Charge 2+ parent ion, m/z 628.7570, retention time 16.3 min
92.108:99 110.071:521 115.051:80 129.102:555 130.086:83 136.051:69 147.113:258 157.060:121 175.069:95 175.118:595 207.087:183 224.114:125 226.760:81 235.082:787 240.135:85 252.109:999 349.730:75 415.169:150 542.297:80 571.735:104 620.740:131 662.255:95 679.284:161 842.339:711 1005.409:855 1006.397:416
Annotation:
m/z 175.118: y1 +R
m/z 679.284: y5
m/z 842.339: y6 +Y
m/z 1005.409: y7 +Y
m/z 571.735: y8++ +H
m/z 252.109: b2 +NH
m/z 415.169: b3 +Y
m/z 662.255: y5-NH3
m/z 235.082: b2-NH3
m/z 224.114: a2
m/z 110.071: Imm-H
Best hit: NHYYQC[Carbamidomethyl]TDR
Estimated probability: 0.99
Runners-up: none found
Elemental formula: C52H73N17O18S | Calculated monoisotopic mass: 1255.5040 Da | Precursor error: -3.6 ppm | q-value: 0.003 | Observed mass: 1255.499 Da | Order not fixed by the main ion series: Q5-D8

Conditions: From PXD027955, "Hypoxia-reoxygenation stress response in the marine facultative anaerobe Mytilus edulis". Sample source (organism): Mytilus edulis. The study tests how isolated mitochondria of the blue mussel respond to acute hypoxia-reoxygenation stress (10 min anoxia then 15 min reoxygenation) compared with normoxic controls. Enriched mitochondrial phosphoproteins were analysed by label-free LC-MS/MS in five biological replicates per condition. Proteolysis: trypsin. Instrument | Q Exactive.